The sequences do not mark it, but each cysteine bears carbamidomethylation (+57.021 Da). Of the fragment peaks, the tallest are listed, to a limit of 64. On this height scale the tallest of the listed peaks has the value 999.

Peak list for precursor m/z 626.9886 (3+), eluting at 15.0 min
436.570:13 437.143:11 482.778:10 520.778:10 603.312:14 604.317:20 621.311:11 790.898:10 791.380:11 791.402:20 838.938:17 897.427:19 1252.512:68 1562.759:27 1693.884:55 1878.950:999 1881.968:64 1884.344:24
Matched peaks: prec = 1878.950; y16 = 1693.884; y15-H2O = 1562.759; y16-NH3^2 = 838.938; y17^3 = 603.312; prec-NH3^3 = 621.311; y15^2 = 790.898
Leading candidate: ANIGTDGRYNGGISATRR 60%; or something unlisted 40%
Observed mass: 1877.944 Da

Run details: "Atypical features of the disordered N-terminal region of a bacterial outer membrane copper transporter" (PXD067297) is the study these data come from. Sample organism: Caulobacter vibrioides NA1000. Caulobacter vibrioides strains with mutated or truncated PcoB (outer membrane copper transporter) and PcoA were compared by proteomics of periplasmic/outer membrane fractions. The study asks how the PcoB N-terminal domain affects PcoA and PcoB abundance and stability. Sample conditions: strain: NA1000; medium: PYE. The protease here was trypsin. The instrument was timsTOF Pro.